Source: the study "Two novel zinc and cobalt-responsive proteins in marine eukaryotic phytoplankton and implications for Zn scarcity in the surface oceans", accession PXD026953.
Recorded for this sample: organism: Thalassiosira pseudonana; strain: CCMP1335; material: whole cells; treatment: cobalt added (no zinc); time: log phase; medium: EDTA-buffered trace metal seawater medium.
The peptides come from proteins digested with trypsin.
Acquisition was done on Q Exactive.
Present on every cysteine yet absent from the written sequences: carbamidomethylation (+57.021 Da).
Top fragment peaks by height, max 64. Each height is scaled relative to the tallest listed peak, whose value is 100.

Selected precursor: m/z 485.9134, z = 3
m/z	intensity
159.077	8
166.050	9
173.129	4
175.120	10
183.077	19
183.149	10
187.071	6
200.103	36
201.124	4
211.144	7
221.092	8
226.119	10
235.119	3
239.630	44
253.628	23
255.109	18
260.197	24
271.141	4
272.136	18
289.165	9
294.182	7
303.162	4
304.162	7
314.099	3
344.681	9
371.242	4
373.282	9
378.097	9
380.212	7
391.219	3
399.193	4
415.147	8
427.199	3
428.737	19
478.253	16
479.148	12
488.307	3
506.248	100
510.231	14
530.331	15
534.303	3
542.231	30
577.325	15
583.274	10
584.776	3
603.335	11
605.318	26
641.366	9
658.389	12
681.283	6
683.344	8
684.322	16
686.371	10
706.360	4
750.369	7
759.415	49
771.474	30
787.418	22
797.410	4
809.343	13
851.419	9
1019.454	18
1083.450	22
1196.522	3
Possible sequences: {"DRPHVTM[+15.9949]DDIIK": "99%"}
Modifications: oxidation on M7 | Monoisotopic mass: 1454.7188 Da | Share of listed intensity explained: 49% | Bond coverage: 8 of 11 | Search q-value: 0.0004 | Order not shown by the fragments: D1-R2, P3-H4, I11-K12
Ions assigned: 253.628 [b4^2], 255.109 [b2-NH3], 260.197 [y2], 272.136 [b2], 303.162 [b5^2], 344.681 [b6-H2O^2], 373.282 [y3], 378.097 [internal M[+15.9949]DD], 391.219 [internal RPH], 427.199 [b7^2], 478.253 [a4], 479.148 [internal TM[+15.9949]DD], 488.307 [y4], 506.248 [b4], 542.231 [b9^2], 577.325 [a5], 603.335 [y5], 605.318 [b5], 686.371 [y6-CH4SO], 706.360 [b6], 750.369 [y6], 787.418 [y7-CH4SO], 851.419 [y7], 1019.454 [b9-CH4SO], 1083.450 [b9]